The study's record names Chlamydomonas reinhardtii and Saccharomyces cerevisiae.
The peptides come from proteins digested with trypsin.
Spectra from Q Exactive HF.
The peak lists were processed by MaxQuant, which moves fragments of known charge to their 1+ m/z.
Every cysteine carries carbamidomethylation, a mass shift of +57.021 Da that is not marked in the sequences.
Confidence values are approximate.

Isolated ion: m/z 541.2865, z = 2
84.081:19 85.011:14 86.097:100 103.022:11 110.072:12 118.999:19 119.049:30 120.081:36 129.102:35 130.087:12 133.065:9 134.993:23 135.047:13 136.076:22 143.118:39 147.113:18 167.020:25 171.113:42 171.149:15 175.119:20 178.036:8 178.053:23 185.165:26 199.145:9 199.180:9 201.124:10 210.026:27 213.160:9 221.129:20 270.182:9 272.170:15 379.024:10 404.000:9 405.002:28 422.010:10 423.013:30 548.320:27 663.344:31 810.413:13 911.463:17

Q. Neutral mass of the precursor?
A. Evaluating 2 × (m/z − 1.00728) gives 1080.558 Da.

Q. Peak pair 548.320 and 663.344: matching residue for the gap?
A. The gap amounts to 115.024; the matching residue is aspartate (D) at residue mass 115.027.

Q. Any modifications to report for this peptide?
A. No, none to report.

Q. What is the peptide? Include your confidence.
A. VATFDYIPR
P(correct): 99%

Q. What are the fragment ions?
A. 86.097 (imm(L/I)), 120.081 (imm(F)), 136.076 (imm(Y)), 143.118 (a2), 171.113 (b2), 175.119 (y1), 272.170 (y2), 548.320 (y4), 663.344 (y5), 911.463 (y7)

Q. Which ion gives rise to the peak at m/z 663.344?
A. The peak at m/z 663.344 is assigned to y5, which represents the last 5 residues (DYIPR), charge 1+.

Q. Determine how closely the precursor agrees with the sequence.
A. With a calculated m/z of 541.2875, the error comes to -1.8 ppm.

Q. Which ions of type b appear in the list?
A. b2.